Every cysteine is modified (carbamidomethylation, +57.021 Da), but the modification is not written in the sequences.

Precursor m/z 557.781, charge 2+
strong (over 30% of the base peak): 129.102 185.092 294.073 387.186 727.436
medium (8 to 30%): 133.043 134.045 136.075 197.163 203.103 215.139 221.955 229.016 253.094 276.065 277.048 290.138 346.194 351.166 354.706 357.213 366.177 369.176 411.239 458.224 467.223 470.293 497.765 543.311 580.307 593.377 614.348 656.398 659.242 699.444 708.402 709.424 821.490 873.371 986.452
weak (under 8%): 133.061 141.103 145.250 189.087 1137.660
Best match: KLTLHDLCD (confidence 0.99)
PTMs: only the fixed ones | Elemental formula: C47H79N13O16S | Theoretical neutral mass: 1113.5488 Da | Matched intensity: 26% | Backbone bonds with an ion: 7 of 8 | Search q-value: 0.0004 | Protein's organism: Homo sapiens | Residues whose order the peaks leave open: T3-L4
Explained peaks:
133.043	imm. C(cam)
134.045	y1
276.065	y2-H2O
294.073	y2
346.194	b6-NH3 2+
354.706	b6 2+
366.177	int LHD
467.223	int TLHD
593.377	b5
659.242	y5
708.402	b6
821.490	b7
873.371	y7
986.452	y8

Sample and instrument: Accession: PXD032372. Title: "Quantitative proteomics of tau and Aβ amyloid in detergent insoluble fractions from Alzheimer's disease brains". Material from Homo sapiens was analysed. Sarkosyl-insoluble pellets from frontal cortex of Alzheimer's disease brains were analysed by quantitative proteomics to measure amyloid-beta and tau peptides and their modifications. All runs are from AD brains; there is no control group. Recorded for this sample: material: frontal cortex; clinical group: Alzheimer's disease. The digestion used Lys-N. Note that the data were acquired on Orbitrap Eclipse with HCD fragmentation.